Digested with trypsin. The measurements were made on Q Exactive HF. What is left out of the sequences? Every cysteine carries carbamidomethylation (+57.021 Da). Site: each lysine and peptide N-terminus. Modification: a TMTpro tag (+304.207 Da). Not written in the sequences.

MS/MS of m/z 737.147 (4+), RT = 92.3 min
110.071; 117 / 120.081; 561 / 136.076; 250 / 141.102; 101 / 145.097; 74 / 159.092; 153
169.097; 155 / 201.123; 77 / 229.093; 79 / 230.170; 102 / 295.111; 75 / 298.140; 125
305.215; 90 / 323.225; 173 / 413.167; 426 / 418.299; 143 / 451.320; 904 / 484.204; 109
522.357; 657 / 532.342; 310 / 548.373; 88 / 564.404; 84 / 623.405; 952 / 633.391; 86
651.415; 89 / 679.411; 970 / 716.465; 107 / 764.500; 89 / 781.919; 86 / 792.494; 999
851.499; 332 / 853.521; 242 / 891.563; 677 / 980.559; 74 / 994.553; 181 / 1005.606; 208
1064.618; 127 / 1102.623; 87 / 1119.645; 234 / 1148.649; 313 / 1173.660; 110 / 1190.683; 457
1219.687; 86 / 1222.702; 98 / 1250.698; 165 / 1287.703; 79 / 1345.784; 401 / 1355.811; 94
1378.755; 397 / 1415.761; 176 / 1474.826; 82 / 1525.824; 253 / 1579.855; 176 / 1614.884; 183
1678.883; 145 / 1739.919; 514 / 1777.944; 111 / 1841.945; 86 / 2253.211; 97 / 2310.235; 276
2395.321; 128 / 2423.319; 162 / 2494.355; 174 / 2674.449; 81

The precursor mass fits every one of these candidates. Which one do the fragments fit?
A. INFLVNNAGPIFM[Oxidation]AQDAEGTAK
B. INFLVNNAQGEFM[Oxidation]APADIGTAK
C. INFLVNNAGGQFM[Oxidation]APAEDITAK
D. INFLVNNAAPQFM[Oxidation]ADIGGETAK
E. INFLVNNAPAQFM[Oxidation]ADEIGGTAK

Selected: C, INFLVNNAGGQFM[Oxidation]APAEDITAK. b and y ions with a match: 11 for A, 11 for B, 15 for C, 11 for D and 11 for E.

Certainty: near certain, 99%
Peak labels:
451.320 y1
522.357 y2
623.405 y3
980.559 y6
1148.649 y8
1219.687 y9
418.299 b1
532.342 b2
679.411 b3
792.494 b4
891.563 b5
1005.606 b6
1119.645 b7
1190.683 b8
1579.855 b12
1102.623 b7-NH3
1173.660 b8-NH3
1287.703 b10-NH3
1415.761 b11-NH3
651.415 a3
764.500 a4
141.102 internal AP-CO
169.097 internal AP
229.093 internal NN
295.111 internal FM[Oxidation]
298.140 internal PAE
413.167 internal PAED
120.081 immonium F
305.215 intact tag